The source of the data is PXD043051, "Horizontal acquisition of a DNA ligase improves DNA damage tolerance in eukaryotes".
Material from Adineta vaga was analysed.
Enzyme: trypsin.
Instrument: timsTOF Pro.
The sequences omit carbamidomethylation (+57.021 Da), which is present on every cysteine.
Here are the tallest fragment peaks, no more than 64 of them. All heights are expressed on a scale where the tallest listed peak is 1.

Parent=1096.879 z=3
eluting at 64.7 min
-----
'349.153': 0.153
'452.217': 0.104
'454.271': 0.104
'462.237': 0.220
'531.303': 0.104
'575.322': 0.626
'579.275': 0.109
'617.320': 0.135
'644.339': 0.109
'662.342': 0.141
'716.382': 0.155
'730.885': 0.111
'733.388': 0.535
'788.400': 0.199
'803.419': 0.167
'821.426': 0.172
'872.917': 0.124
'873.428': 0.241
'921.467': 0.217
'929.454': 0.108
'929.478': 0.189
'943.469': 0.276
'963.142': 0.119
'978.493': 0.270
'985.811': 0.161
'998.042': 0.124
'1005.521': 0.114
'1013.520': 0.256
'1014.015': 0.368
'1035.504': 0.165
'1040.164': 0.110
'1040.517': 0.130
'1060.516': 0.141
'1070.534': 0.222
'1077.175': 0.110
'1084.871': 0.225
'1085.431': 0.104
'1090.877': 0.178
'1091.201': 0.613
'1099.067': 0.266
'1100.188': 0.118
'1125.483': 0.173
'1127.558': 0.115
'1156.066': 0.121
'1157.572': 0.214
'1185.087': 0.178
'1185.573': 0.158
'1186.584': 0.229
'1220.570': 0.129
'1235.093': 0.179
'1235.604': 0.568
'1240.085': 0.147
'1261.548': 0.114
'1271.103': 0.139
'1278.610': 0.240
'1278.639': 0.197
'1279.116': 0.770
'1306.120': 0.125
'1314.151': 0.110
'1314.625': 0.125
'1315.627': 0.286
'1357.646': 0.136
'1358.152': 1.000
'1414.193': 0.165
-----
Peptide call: LGYQISASTGGGGNPAIGDNMSTHTSHYILIR
Match confidence: 0.90
Could also be: nothing close
Bond coverage: 13 of 31
Annotated peaks: 349.153 (internal-GYQ), 462.237 (b4), 575.322 (b5), 644.339 (b6-H2O), 662.342 (b6), 733.388 (b7), 872.917 (y15 2+), 921.467 (b9), 929.478 (y16 2+), 978.493 (b10), 985.811 (y29 3+), 1013.520 (y18 2+), 1014.015 (y18 2+ iso1), 1035.504 (b11), 1070.534 (y19 2+), 1090.877 (prec-H2O 3+), 1091.201 (prec-NH3 3+), 1127.558 (y21 2+), 1156.066 (y22 2+), 1235.093 (y24 2+), 1278.610 (y25 2+), 1314.151 (y26 2+), 1357.646 (y27 2+), 1414.193 (y28 2+)